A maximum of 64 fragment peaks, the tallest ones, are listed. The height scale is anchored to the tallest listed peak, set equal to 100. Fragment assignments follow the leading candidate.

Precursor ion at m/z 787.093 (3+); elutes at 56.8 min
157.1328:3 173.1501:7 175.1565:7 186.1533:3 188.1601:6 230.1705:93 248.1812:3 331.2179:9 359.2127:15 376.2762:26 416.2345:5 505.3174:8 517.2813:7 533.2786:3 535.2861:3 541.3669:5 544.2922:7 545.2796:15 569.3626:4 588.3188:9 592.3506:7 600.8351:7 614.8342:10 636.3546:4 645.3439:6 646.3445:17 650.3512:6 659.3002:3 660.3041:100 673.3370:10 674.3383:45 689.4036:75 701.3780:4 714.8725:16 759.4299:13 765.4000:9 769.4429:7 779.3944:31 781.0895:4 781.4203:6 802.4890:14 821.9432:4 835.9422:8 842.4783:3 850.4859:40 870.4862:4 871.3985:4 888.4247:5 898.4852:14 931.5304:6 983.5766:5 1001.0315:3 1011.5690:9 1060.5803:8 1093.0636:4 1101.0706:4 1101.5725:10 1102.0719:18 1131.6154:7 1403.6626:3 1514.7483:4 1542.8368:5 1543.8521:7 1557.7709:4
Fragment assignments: 230.1705 tag ion | 331.2179 a1 | 359.2127 b1 | 376.2762 y1 | 416.2345 b2 | 505.3174 y2 | 517.2813 a3 | 545.2796 b3 | 569.3626 int PNK(tmt) | 592.3506 y3 | 614.8342 b7++ | 650.3512 b8++ | 660.3041 b4 | 689.4036 y4 | 714.8725 b9++ | 769.4429 int PNK(tmt)AE | 779.3944 b10++ | 781.0895 prec-H2O+++ | 781.4203 prec-NH3+++ | 802.4890 y5 | 835.9422 b11++ | 850.4859 y11++ | 871.3985 b6 | 898.4852 int PNK(tmt)AEE | 931.5304 y6 | 1001.0315 y14++ | 1060.5803 y7 | 1131.6154 y8 | 1557.7709 b10
Best hit: (tmt)-EGEDPNK(tmt)AEELPSEK(tmt) [secure, 99%]
Formula: C93[13C]12H170N21[15N]3O36
Intensity explained: 68%
Cleavages seen: 13 of 14
From protein: Cytoplasmic 60S subunit biogenesis factor ZNF622 (ZNF622, Q969S3)
Protein positions: 358-372
Protein's organism: Homo sapiens
Precursor neutral mass: 2358.257 Da

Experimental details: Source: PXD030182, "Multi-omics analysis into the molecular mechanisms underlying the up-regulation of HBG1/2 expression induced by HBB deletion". The sample was taken from Homo sapiens. The sample: strain: HUDEP2; material: cells; mixed conditions: wild type and HBB knockout. The protease here was trypsin. The spectra come from LTQ Orbitrap, and fragmentation was by HCD.